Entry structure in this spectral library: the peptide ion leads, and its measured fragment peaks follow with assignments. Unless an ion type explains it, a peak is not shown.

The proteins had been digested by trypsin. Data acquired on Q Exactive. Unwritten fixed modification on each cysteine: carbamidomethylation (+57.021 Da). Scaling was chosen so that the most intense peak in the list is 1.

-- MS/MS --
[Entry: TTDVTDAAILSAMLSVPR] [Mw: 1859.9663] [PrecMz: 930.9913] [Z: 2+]
{175.107, 0.05} (a2); {175.119, 0.06} (y1);
{185.093, 0.07} (b2-H2O); {187.108, 0.09} (internal-SV);
{203.103, 0.10} (b2); {215.103, 0.04} (internal-DV);
{217.081, 0.03} (internal-TD); {272.173, 0.40} (y2);
{298.141, 0.04} (internal-TDV-H2O); {300.120, 0.21} (b3-H2O);
{316.152, 0.06} (internal-TDV); {318.131, 0.46} (b3);
{359.158, 0.05} (internal-TDAA); {371.196, 0.04} (internal-DAAI);
{371.242, 0.16} (y3); {389.206, 0.15} (a4);
{399.189, 0.06} (b4-H2O); {417.199, 0.12} (b4);
{458.274, 0.21} (y4); {500.239, 0.05} (b5-H2O);
{518.248, 0.05} (b5); {615.268, 0.05} (b6-H2O);
{633.278, 0.04} (b6); {686.298, 0.10} (b7-H2O);
{702.400, 0.18} (y6); {704.312, 0.07} (b7);
{757.335, 0.15} (b8-H2O); {773.439, 0.28} (y7);
{775.349, 0.17} (b8); {860.469, 0.72} (y8);
{870.424, 0.08} (b9-H2O); {888.433, 0.11} (b9);
{973.553, 1.00} (y9); {983.512, 0.02} (b10-H2O);
{1001.523, 0.05} (b10); {1086.640, 0.71} (y10);
{1157.676, 0.59} (y11); {1228.713, 0.29} (y12);
{1343.738, 0.37} (y13); {1444.789, 0.55} (y14);
{1543.851, 0.04} (y15); {1658.885, 0.06} (y16)
Confidence: very high, 99%

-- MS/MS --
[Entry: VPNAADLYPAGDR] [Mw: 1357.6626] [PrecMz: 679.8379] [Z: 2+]
{136.077, 0.06} (Imm-Y); {158.093, 0.07} (y1-NH3);
{169.134, 0.29} (a2); {175.120, 0.27} (y1);
{184.109, 0.09} (internal-PN-CO); {186.089, 0.08} (internal-NA);
{197.130, 0.22} (b2); {212.104, 0.50} (internal-PN);
{283.142, 0.47} (internal-PNA); {311.173, 0.13} (b3);
{354.178, 0.20} (internal-PNAA); {354.217, 0.08} (a4);
{382.211, 0.18} (b4); {418.208, 0.05} (y4);
{425.251, 0.06} (a5); {453.247, 0.07} (b5);
{469.207, 0.23} (internal-PNAAD); {498.232, 0.05} (y5-NH3);
{515.260, 1.00} (y5); {568.275, 0.11} (b6);
{582.289, 0.07} (internal-PNAADL); {621.793, 0.07} (y12-NH3++);
{630.308, 0.90} (y12++); {671.327, 0.11} (prec-NH3++);
{791.409, 0.55} (y7); {906.437, 0.73} (y8);
{977.475, 0.76} (y9); {1048.512, 0.53} (y10);
{1162.556, 0.75} (y11); {1259.617, 0.09} (y12)
Confidence: very high, 99%